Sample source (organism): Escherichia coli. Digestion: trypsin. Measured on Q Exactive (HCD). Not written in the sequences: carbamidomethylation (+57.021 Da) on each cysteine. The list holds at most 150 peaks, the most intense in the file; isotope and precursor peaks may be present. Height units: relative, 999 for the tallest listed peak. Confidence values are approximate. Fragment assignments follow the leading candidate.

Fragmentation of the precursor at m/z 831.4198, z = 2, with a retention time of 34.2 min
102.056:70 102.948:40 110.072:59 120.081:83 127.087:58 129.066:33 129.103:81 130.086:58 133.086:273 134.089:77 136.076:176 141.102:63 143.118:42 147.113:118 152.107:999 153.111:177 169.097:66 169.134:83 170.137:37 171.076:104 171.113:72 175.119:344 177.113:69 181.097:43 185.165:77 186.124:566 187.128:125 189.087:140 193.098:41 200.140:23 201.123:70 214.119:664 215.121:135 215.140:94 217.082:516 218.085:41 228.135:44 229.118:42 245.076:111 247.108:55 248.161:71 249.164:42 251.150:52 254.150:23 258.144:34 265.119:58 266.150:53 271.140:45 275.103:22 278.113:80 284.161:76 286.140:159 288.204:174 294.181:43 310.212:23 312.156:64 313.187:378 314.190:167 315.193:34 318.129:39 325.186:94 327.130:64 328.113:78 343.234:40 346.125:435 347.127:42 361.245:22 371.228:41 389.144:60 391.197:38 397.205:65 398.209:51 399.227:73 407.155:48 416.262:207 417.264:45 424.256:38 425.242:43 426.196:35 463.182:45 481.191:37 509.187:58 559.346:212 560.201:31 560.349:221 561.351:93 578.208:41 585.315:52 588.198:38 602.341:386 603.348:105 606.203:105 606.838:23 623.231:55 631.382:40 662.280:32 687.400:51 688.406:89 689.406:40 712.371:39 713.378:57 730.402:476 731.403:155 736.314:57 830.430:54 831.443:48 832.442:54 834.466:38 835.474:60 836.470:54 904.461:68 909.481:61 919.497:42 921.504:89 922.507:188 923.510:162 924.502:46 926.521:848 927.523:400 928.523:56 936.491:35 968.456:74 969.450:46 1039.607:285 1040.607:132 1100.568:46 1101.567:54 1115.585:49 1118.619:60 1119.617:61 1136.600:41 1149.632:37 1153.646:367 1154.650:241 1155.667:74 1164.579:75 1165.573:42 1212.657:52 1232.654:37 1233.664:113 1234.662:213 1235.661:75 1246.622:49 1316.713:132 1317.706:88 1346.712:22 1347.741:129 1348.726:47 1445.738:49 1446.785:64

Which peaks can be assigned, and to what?
| m/z | ion |
|---|---|
| 175.119 | y1 |
| 288.204 | y2 |
| 416.262 | y3 |
| 602.341 | y4 |
| 730.402 | y5 |
| 926.521 | y6 |
| 1039.607 | y7 |
| 1153.646 | y8 |
| 1316.713 | y9 |
| 217.082 | b2 |
| 346.125 | b3 |
| 509.187 | b4 |
| 623.231 | b5 |
| 736.314 | b6 |
| 585.315 | y4-17 |
| 713.378 | y5-17 |
| 328.113 | b3-18 |
| 606.203 | b5-17 |
| 189.087 | a2 |
| 318.129 | a3 |
| 481.191 | a4 |
| 389.144 | int. EYN-18 |
| 391.197 | int. YNI |
| 407.155 | int. EYN |
| 424.256 | int. NIK[Crotonyl] |
| 102.056 | Imm-E |
| 136.076 | Imm-Y |
| 218.085 | b2 13C |
| 347.127 | b3 13C |
| 417.264 | y3 13C |
| 603.348 | y4 13C |
| 731.403 | y5 13C |
| 927.523 | y6 13C |
| 928.523 | y6 13C2 |
| 1040.607 | y7 13C |
| 1154.650 | y8 13C |
| 1317.706 | y9 13C |

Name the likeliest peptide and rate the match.
* TDEYNIK[Crotonyl]QWQLR (high)

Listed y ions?
y1, y2, y3, y4, y5, y6, y7, y8 and y9.

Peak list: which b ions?
b2, b3, b4, b5 and b6.